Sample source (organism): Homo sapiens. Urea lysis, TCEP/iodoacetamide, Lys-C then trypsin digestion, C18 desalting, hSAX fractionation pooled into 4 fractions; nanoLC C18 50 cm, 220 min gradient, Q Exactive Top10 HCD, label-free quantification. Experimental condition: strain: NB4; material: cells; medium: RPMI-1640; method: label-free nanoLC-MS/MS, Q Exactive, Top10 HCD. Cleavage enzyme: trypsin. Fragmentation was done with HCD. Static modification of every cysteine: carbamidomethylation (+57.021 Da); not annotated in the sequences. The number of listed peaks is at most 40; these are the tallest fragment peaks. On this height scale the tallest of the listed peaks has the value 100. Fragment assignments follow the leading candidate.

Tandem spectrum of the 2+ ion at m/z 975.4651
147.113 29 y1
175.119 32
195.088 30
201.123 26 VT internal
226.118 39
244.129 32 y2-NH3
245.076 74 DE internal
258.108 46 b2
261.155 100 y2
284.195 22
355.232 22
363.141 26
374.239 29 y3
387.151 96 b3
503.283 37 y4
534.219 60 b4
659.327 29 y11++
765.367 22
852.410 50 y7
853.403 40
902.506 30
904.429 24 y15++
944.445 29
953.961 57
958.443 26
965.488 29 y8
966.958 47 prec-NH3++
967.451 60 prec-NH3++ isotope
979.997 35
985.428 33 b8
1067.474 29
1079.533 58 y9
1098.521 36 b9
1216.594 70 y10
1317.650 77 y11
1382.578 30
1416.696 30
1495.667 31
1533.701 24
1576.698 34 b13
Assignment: [+43.0058]-VDEFVTHNLSFDEINK
Reliability: 0.99
Modifications: carbamylation on the N-terminus
Molecular formula: C86H128N22O30
Precursor error: -0.5 ppm
Organism: Homo sapiens
Observed mass: 1948.916 Da
Residues the ladder does not order: S10-D12